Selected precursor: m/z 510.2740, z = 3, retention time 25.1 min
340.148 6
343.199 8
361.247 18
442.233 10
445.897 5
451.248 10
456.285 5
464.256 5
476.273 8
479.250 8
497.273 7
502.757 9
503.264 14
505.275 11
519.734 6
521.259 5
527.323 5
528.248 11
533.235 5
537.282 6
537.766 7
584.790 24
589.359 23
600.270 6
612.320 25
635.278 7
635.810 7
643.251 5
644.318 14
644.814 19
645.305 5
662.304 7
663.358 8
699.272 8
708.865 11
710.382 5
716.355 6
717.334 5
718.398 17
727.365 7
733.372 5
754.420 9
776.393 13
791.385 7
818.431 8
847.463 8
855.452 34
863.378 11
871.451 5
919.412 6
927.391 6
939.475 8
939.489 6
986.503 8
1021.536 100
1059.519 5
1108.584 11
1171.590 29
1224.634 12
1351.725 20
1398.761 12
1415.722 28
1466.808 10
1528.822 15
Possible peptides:
* LKDVAM(ox)HELDLTK (confidence 99%)
Chemical formula: C66H113N17O22S
Calculated mass: 1527.7967 Da
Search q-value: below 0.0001
Protein's organism: Caulobacter vibrioides
Neutral mass: 1527.800 Da
Stretches of unproven order: D3-V4, L11-K13
Annotated peaks: {"343.20": "internal-KDV", "361.25": "y3", "456.29": "b4", "476.27": "y4", "527.32": "b5", "584.79": "b10 2+", "589.36": "y5", "612.32": "y11-CH4SO 2+", "635.81": "y11-NH3 2+", "644.32": "y11 2+", "644.81": "y11 2+ M+1", "718.40": "y6", "855.45": "y7", "1351.73": "y12-CH4SO", "1415.72": "y12"}

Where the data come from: The sample was taken from Caulobacter vibrioides NA1000. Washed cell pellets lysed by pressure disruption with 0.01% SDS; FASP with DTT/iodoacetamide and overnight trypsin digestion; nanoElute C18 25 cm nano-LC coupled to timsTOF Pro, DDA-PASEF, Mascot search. The sample: strain: NA1000; material: whole cells. The digestion used trypsin. The mass spectrometer used for acquisition was timsTOF Pro.